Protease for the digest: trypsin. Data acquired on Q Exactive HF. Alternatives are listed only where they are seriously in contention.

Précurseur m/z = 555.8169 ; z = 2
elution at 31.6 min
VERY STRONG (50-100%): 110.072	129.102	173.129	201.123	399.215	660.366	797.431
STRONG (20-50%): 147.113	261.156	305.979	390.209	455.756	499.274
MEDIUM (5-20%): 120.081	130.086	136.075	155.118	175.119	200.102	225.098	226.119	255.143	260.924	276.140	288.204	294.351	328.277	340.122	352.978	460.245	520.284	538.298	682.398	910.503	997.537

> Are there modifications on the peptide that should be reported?
No modifications to list.

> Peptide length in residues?
10 residues.

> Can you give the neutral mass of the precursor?
Mass (neutral) 1109.619 Da, computed as (m/z − 1.00728) × 2.

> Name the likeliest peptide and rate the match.
LSLHSIAQNK
Assignment confidence: confident

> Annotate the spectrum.
129.102 y1-H2O; 110.072 imm. H; 173.129 a2; 797.431 y7; 399.215 y7++; 201.123 b2; 660.366 y6; 390.209 y7-H2O++; 455.756 y8++; 499.274 y9++; 261.156 y2; 147.113 y1; 997.537 y9; 910.503 y8; 130.086 y1-NH3; 225.098 int(HS); 538.298 b5; 520.284 b5-H2O; 200.102 int(AQ); 460.245 y4

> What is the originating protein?
Guanine nucleotide exchange factor VAV2 (VAV2, P52735), residues 115 to 124.

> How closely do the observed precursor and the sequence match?
The error is -0.1 ppm relative to the theoretical m/z of 555.8169.

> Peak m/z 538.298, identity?
The signal at m/z 538.298 corresponds to b5, namely the first 5 residues (LSLHS), charge 1+.

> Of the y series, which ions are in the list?
y1, y2, y4, y6, y7, y8 and y9.